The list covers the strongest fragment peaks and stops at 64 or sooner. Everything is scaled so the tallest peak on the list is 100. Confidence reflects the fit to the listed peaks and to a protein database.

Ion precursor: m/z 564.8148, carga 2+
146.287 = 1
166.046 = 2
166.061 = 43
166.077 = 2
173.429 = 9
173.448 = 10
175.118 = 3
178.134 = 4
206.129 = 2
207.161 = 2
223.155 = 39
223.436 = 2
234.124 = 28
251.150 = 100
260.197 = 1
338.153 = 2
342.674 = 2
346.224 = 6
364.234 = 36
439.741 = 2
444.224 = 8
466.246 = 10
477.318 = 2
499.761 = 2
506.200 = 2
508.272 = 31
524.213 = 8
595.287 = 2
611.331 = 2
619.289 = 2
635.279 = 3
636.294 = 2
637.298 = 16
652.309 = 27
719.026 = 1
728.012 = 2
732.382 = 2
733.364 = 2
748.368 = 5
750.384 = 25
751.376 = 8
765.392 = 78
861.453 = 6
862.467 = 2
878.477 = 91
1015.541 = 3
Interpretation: IHILGEM[Dioxidation]RK
How sure: strong, 85%
Modifications: dioxidation on M7
Calculated mass: 1127.6121 Da
Precursor error: +2.6 ppm
Explained intensity: 70%
Bond coverage: 6 of 8
From protein: Polyribonucleotide nucleotidyltransferase (pnp, Q18BI4)
Taxon: Clostridioides difficile
Order not fixed by the main ion series: M7-K9
Assigned peaks: 223.155 [a2], 251.150 [b2], 346.224 [b3-H2O], 364.234 [b3], 439.741 [y7^2], 466.246 [y3], 477.318 [b4], 499.761 [y8-NH3^2], 506.200 [int. GEM[Dioxidation]R], 508.272 [y8^2], 595.287 [y4], 635.279 [y5-NH3], 652.309 [y5], 748.368 [y6-NH3], 765.392 [y6], 861.453 [y7-NH3], 878.477 [y7], 1015.541 [y8]

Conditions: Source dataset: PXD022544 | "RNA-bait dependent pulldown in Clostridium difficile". Material from Clostridioides difficile 630 was analysed. The sample: strain: 630; material: cell lysate; extract: RNA-bait pull-down eluate (streptavidin beads). Enzyme used for proteolysis: trypsin. Fragmentation by HCD; spectra measured on Orbitrap Fusion.